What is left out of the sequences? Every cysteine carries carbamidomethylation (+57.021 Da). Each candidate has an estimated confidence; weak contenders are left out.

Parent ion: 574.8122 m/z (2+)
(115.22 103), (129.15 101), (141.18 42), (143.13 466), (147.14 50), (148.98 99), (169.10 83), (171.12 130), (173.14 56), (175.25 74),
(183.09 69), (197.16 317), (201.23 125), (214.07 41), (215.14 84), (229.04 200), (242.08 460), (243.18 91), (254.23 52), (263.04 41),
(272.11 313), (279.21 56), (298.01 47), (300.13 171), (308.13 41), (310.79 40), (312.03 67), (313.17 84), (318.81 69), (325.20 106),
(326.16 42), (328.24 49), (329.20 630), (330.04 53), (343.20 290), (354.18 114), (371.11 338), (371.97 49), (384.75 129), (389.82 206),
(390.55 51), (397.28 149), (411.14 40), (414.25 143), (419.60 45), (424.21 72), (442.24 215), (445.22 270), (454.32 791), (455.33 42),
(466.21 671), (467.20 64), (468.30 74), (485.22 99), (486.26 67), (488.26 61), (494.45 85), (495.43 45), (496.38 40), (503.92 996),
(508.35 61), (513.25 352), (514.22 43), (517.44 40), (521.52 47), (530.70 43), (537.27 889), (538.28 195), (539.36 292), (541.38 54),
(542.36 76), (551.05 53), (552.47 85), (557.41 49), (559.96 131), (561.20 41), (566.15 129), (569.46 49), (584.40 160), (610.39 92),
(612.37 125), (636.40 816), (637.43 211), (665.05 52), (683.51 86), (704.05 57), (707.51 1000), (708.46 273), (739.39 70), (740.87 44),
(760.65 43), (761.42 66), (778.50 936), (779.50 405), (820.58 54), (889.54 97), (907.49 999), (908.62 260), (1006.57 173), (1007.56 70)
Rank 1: AAVEAAVAHGPR
How sure: very strong, 99%
Mods: none
Formula: C49H81N17O15
Monoisotopic mass: 1147.6098 Da
Precursor error: +0.0 ppm
Explained intensity: 73%
Bond coverage: 11 of 11
Source protein: SAM-dependent methyltransferase (BK022_17430, A0A1S1P4Z0)
Protein positions: 41-52
Neutral mass: 1147.610 Da
Peak identities:
y1 175.25
y2 272.11
y3 329.20
y4 466.21
y5 537.27
y6 636.40
y7 707.51
y8 778.50
y8++ 389.82
y9 907.49
y9++ 454.32
y10 1006.57
y10++ 503.92
y11++ 539.36
b2 143.13
b3 242.08
b4 371.11
b5 442.24
b6 513.25
b7 612.37
b8 683.51
b9 820.58
y2-H2O 254.23
y8-NH3 761.42
b5-H2O 424.21
a2 115.22
a3 214.07
a4 343.20
a5 414.25
y7++ or b4-NH3 354.18
b4 M+1 371.97
y4 M+1 467.20
b6 M+1 514.22
y5 M+1 538.28
y6 M+1 637.43
y7 M+1 708.46
y8 M+1 779.50
y9 M+1 908.62
y10 M+1 1007.56

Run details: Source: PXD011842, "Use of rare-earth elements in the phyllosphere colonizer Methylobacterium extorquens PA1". Organism of origin: Methylorubrum extorquens PA1. The peptides result from digestion with trypsin. Spectra from Orbitrap Fusion, fragmentation method HCD. Low-resolution MS/MS; allow 0.5 m/z on fragment masses.